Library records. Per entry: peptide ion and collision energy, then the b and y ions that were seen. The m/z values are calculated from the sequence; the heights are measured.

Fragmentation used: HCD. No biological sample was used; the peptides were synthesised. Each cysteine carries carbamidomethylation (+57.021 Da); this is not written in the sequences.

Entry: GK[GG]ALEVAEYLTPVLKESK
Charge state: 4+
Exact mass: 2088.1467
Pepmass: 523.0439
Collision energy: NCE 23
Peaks
Mz 147.113 Int 4 y1+
Mz 234.145 Int 8 y2+
Mz 356.703 Int 16 b6++
Mz 371.204 Int 6 b3+
Mz 392.222 Int 14 b7++
Mz 393.232 Int 12 y10+++
Mz 400.747 Int 19 y7++
Mz 451.271 Int 26 y8++
Mz 456.743 Int 13 b8++
Mz 459.926 Int 21 y12+++
Mz 484.288 Int 12 b4+
Mz 492.948 Int 8 y13+++
Mz 507.813 Int 37 y9++
Mz 538.275 Int 5 b9++
Mz 589.345 Int 96 y10++
Mz 613.330 Int 41 b5+
Mz 653.866 Int 100 y11++
Mz 689.385 Int 72 y12++
Mz 712.399 Int 54 b6+
Mz 738.919 Int 19 y13++
Mz 783.436 Int 25 b7+
Mz 800.488 Int 23 y7+
Mz 803.440 Int 16 y14++
Mz 912.479 Int 16 b8+

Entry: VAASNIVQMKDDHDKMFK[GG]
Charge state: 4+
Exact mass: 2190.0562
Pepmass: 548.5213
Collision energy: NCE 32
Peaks
Mz 131.081 Int 8 y1++
Mz 171.113 Int 53 b2+
Mz 242.150 Int 5 b3+
Mz 261.156 Int 7 y1+
Mz 443.225 Int 4 b5+
Mz 460.226 Int 6 y6++
Mz 517.740 Int 7 y7++
Mz 545.925 Int 5 y12+++
Mz 556.309 Int 5 b6+
Mz 575.253 Int 5 y8++
Mz 583.620 Int 4 y13+++
Mz 621.634 Int 4 y14+++
Mz 639.301 Int 10 y9++
Mz 644.310 Int 5 b17+++
Mz 650.645 Int 12 y15+++
Mz 667.360 Int 20 y4+
Mz 674.324 Int 16 y16+++
Mz 698.003 Int 5 y17+++
Mz 704.821 Int 27 y10++
Mz 768.850 Int 30 y11++
Mz 782.387 Int 14 y5+
Mz 818.385 Int 100 y12++
Mz 874.927 Int 28 y13++
Mz 919.445 Int 12 y6+
Mz 931.948 Int 18 y14++
Mz 975.464 Int 22 y15++
Mz 1010.983 Int 5 y16++
Mz 1034.472 Int 7 y7+
Mz 1149.499 Int 14 y8+
Mz 1277.594 Int 8 y9+
Mz 1408.635 Int 7 y10+

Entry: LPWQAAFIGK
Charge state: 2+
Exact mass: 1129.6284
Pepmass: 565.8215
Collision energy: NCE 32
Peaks
Mz 147.113 Int 10 y1+
Mz 204.134 Int 27 y2+
Mz 211.144 Int 14 b2+
Mz 317.218 Int 8 y3+
Mz 397.223 Int 4 b3+
Mz 460.753 Int 6 y8++
Mz 464.287 Int 6 y4+
Mz 509.279 Int 100 y9++
Mz 535.324 Int 9 y5+
Mz 606.361 Int 28 y6+
Mz 734.420 Int 30 y7+
Mz 814.425 Int 7 b7+
Mz 920.499 Int 44 y8+
Mz 1017.552 Int 8 y9+